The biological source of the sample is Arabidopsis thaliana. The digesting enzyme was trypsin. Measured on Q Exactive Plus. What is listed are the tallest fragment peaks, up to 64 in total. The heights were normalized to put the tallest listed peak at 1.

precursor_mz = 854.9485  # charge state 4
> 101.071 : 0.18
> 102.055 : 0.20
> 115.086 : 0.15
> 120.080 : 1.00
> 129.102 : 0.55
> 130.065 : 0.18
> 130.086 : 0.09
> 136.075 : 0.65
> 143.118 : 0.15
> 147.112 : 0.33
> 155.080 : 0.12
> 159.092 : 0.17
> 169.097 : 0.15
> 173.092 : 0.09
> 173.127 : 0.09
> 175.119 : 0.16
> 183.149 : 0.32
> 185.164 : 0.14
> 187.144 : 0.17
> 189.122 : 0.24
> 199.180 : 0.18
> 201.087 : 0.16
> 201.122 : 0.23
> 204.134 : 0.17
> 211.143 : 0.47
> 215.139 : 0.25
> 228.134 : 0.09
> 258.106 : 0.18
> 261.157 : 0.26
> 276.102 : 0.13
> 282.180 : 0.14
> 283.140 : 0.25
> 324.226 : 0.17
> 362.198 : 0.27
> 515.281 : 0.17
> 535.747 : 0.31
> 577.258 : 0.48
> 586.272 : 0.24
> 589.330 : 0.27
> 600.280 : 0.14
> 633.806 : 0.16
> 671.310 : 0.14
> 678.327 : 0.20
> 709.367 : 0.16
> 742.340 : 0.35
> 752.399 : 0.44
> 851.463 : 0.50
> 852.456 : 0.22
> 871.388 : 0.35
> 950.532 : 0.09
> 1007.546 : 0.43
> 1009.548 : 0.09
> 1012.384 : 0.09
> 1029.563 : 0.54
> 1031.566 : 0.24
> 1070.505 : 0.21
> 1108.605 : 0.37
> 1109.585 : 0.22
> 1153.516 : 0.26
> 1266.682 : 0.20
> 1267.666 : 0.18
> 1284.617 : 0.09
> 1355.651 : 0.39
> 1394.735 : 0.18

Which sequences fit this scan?
#1 NRAEEAAEQATLAPLIGSSIQSATGVVYNITGGK (99%)

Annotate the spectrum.
101.07 (Q immonium), 102.06 (E immonium), 129.10 (y1-H2O), 130.09 (y1-NH3), 136.08 (Y immonium), 147.11 (y1), 169.10 (internal AP), 173.09 (y4-NH3^2+), 173.13 (internal SI-CO), 183.15 (internal PL-CO), 187.14 (internal TL-CO), 201.09 (internal AE), 201.12 (internal SI), 204.13 (y2), 211.14 (internal PL), 215.14 (internal TL), 228.13 (internal NI), 258.11 (internal EQ), 261.16 (y3), 282.18 (internal LAP), 324.23 (internal PLI), 362.20 (y4), 535.75 (b10^2+), 577.26 (b11-H2O^2+), 586.27 (b11^2+), 589.33 (y6), 600.28 (b5), 633.81 (b12-H2O^2+), 671.31 (b6), 678.33 (b13^2+), 742.34 (b7), 752.40 (y7), 851.46 (y8), 871.39 (b8), 950.53 (y9), 1007.55 (y10), 1031.57 (y21^2+), 1070.51 (b10), 1108.61 (y11), 1153.52 (b11-H2O), 1266.68 (y13), 1284.62 (b12), 1355.65 (b13), 1394.74 (y14)

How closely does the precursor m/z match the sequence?
That is an error of +1.9 ppm, since the calculated m/z is 854.9469.

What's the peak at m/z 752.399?
At m/z 752.399 the ion is y7, which denotes the last 7 residues (YNITGGK), charge 1+.

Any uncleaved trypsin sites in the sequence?
1, after R2.